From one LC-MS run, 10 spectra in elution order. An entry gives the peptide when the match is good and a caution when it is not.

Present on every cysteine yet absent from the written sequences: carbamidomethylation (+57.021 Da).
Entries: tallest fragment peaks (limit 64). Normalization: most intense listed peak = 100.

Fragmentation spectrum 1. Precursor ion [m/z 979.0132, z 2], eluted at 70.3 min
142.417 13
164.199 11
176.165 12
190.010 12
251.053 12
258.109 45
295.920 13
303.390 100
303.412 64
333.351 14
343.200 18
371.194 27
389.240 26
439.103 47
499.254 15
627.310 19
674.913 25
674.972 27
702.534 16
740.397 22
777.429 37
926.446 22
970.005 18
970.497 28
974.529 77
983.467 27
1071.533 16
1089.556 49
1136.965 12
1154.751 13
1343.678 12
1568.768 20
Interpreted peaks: 389.240: y3 +LEK; 974.529: y8; 1089.556: y9 +N[Deamidated]; 258.109: b3 +AAD; 371.194: b4 +L; 499.254: b5 +Q; 627.310: b6 +Q; 740.397: b7 +L; 1568.768: b14; 343.200: a4; 970.005: precursor-H2O 2+; 970.497: precursor-NH3 2+
Putative peptide: AADLQQLQN[Deamidated]GRKEDLEK 0.99
Formula: C81H137N25O31
Bond coverage: 8 of 16
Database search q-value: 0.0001

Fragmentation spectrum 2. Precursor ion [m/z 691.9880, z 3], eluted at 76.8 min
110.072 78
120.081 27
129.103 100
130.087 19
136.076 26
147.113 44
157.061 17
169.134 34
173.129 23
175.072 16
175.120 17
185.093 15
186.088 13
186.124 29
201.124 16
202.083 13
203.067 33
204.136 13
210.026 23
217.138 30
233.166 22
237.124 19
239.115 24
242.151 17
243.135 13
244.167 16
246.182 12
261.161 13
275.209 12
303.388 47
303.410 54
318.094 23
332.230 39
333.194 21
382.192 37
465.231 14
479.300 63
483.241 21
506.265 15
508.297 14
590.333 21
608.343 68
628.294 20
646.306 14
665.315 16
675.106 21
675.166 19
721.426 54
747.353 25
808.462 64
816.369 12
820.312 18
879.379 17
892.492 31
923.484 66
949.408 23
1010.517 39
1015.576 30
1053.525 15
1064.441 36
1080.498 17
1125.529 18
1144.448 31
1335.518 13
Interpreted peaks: 147.113: y1 +K; 275.209: y2 +K; 332.230: y3 +G; 479.300: y4 +F; 608.343: y5 +E; 721.426: y6 +I; 808.462: y7 +S; 923.484: y8 +N[Deamidated]; 1010.517: y9 +S; 382.192: b3 +LMH; 483.241: b4 +T; 646.306: b5 +Y; 747.353: b6 +T; 949.408: b8 +SD; 1064.441: b9 +D; 129.103: y1-H2O; 130.087: y1-NH3; 590.333: y5-H2O; 465.231: b4-H2O; 628.294: b5-H2O; 816.369: b7-H2O; 1335.518: b12-H2O; 217.138: a2; 173.129: int SI-CO; 175.072: int SD-CO; 186.124: int GK; 201.124: int SI; 203.067: int SD; 239.115: int HT; 243.135: int IE; 318.094: int SDD; 333.194: int FGK; 110.072: H immonium; 120.081: F immonium; 136.076: Y immonium
Putative peptide: LMHTYTSDDSN[Deamidated]SIEFGKK 0.99
Formula: C89H136N22O33S
Bond coverage: 14 of 17
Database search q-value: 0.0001

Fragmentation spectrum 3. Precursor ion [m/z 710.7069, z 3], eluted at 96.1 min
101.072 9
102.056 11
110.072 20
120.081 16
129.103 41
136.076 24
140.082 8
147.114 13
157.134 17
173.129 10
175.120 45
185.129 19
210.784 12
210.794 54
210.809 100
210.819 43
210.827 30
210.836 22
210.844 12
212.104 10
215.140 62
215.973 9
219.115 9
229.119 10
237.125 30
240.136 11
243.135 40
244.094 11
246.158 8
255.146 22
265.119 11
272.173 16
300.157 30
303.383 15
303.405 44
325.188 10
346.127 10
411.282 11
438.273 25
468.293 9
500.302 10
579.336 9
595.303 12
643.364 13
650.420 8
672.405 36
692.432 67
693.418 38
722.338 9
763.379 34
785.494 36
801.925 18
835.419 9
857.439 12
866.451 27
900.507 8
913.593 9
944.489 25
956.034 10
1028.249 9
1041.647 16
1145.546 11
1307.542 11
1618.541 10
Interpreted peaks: 175.120: y1 +R; 672.405: y6; 785.494: y7 +L; 913.593: y8 +K; 1041.647: y9 +Q; 643.364: y11 2+ +ED; 801.925: y14 2+ +TTN[Deamidated]; 866.451: y15 2+ +E; 944.489: y17 2+ +GV; 243.135: b2 +LE; 300.157: b3 +G; 857.439: y15-H2O 2+; 215.140: a2; 346.127: int TN[Deamidated]E; 101.072: Q immonium; 102.056: E immonium
Putative peptide: LEGVETTN[Deamidated]EDQKLGVEIVR 0.95
Formula: C90H152N24O35
Bond coverage: 10 of 18
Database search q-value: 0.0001

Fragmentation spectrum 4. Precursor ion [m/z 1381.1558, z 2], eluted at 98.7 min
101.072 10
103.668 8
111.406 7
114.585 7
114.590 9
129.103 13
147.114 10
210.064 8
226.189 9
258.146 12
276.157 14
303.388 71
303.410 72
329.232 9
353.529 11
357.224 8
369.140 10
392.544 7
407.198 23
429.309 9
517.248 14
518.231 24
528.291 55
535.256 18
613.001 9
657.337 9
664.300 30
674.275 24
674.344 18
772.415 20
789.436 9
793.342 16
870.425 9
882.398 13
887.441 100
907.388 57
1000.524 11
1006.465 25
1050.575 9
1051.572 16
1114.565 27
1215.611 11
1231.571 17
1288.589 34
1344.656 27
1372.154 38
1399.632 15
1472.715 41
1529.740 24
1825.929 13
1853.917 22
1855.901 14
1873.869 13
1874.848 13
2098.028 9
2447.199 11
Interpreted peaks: 147.114: y1 +K; 276.157: y2 +E; 407.198: y3 +M; 535.256: y4 +Q; 664.300: y5 +E; 793.342: y6 +E; 907.388: y7 +N; 1006.465: y8 +V; 1231.571: y10 +PQ; 1288.589: y11 +G; 1873.869: y16; 357.224: b3 +RTV; 528.291: b5 +GN; 772.415: b7 +PF; 887.441: b8 +D; 1000.524: b9 +L; 1114.565: b10 +N; 1215.611: b11 +T; 1344.656: b12 +E; 1472.715: b13 +Q; 1529.740: b14 +G; 1853.917: b17 +PQV; 129.103: y1-H2O; 258.146: y2-H2O; 517.248: y4-H2O; 518.231: y4-NH3; 1399.632: y12-NH3; 870.425: b8-NH3; 329.232: a3; 1825.929: a17; 1372.154: precursor-NH3 2+; 101.072: Q immonium
Putative peptide: RTVGNPFDLNTEQGPQVNEEQMEK as its M+1 isotope 0.99
Formula: C115H182N34O43S
Bond coverage: 18 of 23
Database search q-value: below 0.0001

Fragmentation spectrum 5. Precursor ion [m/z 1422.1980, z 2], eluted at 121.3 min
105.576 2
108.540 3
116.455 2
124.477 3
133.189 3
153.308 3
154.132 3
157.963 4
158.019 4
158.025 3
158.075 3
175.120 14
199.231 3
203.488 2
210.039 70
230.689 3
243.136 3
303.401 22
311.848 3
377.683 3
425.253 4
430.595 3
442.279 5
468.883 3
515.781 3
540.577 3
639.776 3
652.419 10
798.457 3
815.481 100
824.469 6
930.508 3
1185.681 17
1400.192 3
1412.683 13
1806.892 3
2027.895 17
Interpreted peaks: 175.120: y1 +R; 442.279: y4 +PAV; 652.419: y6 +PL; 815.481: y7 +Y; 930.508: y8 +D; 1185.681: y10 +RV; 243.136: b2 +EI; 2027.895: b18; 425.253: y4-NH3; 798.457: y7-NH3; 1412.683: precursor-H2O 2+
Putative peptide: EIVGYGWNGTACYADRVDYPLPAVR as its M+1 isotope 0.90
Formula: C128H188N34O38S
Bond coverage: 7 of 24
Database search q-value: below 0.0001

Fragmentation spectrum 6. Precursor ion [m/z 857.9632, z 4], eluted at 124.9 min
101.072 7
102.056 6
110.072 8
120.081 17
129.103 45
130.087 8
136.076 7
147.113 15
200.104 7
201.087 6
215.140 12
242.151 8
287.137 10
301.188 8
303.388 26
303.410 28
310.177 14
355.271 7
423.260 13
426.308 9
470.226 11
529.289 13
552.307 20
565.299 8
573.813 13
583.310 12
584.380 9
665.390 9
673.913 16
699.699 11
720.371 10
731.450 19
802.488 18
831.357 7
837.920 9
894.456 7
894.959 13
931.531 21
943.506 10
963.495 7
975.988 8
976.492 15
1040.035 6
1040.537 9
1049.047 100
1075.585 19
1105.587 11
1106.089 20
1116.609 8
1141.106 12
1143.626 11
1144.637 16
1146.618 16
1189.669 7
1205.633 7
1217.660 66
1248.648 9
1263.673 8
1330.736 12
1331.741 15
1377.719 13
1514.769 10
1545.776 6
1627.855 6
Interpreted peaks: 147.113: y1 +K; 310.177: y2 +Y; 423.260: y3 +L; 552.307: y4 +E; 665.390: y5 +I; 1116.609: y9; 1263.673: y10 +F; 1377.719: y11 +N; 1514.769: y12 +H; 1627.855: y13 +L; 1049.047: y17 2+; 699.699: y17 3+; 1105.587: y18 2+ +I; 1141.106: y19 2+ +A; 1248.648: y22 2+ +SGA; 355.271: b3 +KLI; 426.308: b4 +A; 584.380: b6 +GT; 731.450: b7 +F; 802.488: b8 +A; 931.531: b9 +E; 1075.585: b11 +SG; 1146.618: b12 +A; 573.813: b12 2+; 1217.660: b13 +A; 1330.736: b14 +I; 129.103: y1-H2O; 130.087: y1-NH3; 1040.035: y17-H2O 2+; 1040.537: y17-NH3 2+; 529.289: b11-H2O 2+; 565.299: b12-NH3 2+; 1189.669: a13; 200.104: int GAA; 201.087: int AE; 242.151: int IAG; 287.137: int SGAA; 470.226: int PDEK; 583.310: int PDEKL; 720.371: int PDEKLH; 102.056: E immonium; 110.072: H immonium; 120.081: F immonium; 136.076: Y immonium; 1106.089: y18 2+ iso1; 1331.741: b14 iso1
Putative peptide: KLIAGTFAESGAAIPDEKLHNFSNHLIELYK as its M+2 isotope 0.99
Formula: C157H244N40O46
Bond coverage: 20 of 30
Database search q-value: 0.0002

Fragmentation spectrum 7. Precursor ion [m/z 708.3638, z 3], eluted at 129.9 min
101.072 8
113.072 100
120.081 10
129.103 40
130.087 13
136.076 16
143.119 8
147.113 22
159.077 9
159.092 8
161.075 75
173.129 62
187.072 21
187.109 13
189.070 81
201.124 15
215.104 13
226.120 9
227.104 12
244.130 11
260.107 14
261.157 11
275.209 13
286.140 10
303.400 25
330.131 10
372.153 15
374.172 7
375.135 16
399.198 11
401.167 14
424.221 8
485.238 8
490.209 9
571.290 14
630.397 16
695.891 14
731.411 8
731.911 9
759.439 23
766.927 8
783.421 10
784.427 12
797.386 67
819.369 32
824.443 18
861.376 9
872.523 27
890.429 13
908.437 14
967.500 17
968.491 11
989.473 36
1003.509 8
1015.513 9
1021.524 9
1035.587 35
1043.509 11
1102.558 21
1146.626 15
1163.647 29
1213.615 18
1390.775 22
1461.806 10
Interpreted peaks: none
Putative peptide: unassigned

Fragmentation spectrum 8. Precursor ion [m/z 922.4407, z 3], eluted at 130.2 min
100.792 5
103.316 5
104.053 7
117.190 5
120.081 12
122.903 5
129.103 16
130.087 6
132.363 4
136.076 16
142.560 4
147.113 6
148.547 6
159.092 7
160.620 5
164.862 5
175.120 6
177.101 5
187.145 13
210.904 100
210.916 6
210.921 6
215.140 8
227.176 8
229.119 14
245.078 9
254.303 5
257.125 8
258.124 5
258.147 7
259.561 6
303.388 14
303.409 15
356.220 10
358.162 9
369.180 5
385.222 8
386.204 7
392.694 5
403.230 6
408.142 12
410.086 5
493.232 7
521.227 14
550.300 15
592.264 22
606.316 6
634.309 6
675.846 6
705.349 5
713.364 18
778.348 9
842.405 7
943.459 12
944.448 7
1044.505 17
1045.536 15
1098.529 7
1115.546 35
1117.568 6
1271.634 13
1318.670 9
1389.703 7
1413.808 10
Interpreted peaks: 147.113: y1 +K; 403.230: y3 +QQ; 550.300: y4 +F; 713.364: y5 +Y; 842.405: y6 +E; 943.459: y7 +T; 1044.505: y8 +T; 1115.546: y9 +A; 1271.634: y11 +GV; 229.119: b2 +ID; 358.162: b3 +E; 521.227: b4 +Y; 634.309: b5 +L; 705.349: b6 +A; 129.103: y1-H2O; 130.087: y1-NH3; 258.147: y2-NH3; 385.222: y3-H2O; 386.204: y3-NH3; 493.232: a4; 606.316: a5; 408.142: int DEY; 104.053: M immonium; 120.081: F immonium; 136.076: Y immonium; 159.092: W immonium
Putative peptide: IDEYLAWQQTNMGVATTEYFQQK as its M+1 isotope 0.95
Formula: C124H182N30O40S
Bond coverage: 14 of 22
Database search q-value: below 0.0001

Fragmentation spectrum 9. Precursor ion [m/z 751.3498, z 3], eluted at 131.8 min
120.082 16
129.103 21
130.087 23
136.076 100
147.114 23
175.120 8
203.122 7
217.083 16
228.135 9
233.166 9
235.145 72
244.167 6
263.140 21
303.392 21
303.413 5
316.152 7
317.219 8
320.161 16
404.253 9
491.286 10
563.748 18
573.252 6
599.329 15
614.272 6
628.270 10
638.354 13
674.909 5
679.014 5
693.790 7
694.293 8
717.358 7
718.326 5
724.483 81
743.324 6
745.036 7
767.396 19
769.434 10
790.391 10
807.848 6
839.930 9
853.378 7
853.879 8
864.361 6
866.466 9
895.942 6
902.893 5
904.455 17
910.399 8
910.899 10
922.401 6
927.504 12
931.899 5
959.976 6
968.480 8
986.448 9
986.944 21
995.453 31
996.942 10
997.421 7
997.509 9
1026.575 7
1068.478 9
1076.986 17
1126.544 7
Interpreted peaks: 147.114: y1 +K; 317.219: y3 +GL; 404.253: y4 +S; 491.286: y5 +S; 638.354: y6 +F; 767.396: y7 +E; 866.466: y8 +V; 997.509: y9 +M; 1126.544: y10 +E; 853.378: y15 2+; 910.399: y16 2+ +N; 995.453: y18 2+ +GL; 1076.986: y19 2+ +Y; 718.326: y19 3+; 263.140: b2 +VY; 320.161: b3 +G; 129.103: y1-H2O; 130.087: y1-NH3; 986.448: y18-H2O 2+; 986.944: y18-NH3 2+; 1068.478: y19-NH3 2+; 235.145: a2; 228.135: int LN; 120.082: F immonium; 136.076: Y immonium; 853.879: y15 2+ iso1; 910.899: y16 2+ iso1
Putative peptide: VYGLNNIQADEMVEFSSGLK, carrying a calcium ion in place of two protons (+37.947 Da) at an undetermined site 0.90

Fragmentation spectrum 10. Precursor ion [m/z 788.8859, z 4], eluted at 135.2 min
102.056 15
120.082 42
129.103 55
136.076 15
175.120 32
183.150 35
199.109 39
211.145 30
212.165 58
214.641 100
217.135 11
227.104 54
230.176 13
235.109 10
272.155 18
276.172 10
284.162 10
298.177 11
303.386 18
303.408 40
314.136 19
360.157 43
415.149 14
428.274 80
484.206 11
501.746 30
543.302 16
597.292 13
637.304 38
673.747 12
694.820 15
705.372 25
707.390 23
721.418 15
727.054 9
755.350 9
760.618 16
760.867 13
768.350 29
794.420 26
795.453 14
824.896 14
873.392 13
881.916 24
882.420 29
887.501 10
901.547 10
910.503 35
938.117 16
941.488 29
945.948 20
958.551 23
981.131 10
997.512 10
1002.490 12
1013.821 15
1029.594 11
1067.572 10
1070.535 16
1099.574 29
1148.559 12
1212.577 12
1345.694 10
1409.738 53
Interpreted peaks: 175.120: y1 +R; 428.274: y3 +PR; 214.641: y3 2+; 543.302: y4 +D; 272.155: y4 2+; 1002.490: y8; 501.746: y8 2+; 637.304: y11 2+ +GVD; 694.820: y12 2+ +D; 768.350: y13 2+ +F; 824.896: y14 2+ +L; 881.916: y15 2+ +N; 945.948: y16 2+ +Q; 1212.577: y20 2+; 938.117: y24 3+; 981.131: y25 3+ +E; 211.145: b2 +LP; 755.350: y6-NH3; 597.292: b6-H2O; 183.150: a2; 199.109: int PE-CO; 227.104: int PE; 276.172: int FK; 314.136: int PES; 102.056: E immonium; 120.082: F immonium; 882.420: y15 2+ iso1
Putative peptide: LPESSTIEEFKQNLFDGVDMVNDDPRR as its M+1 isotope 0.99
Formula: C135H211N37O48S
Bond coverage: 13 of 26
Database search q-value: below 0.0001

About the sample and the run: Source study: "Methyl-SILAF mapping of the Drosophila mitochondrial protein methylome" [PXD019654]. The sample was prepared from Drosophila melanogaster. Digestion: trypsin. Fragmentation by HCD.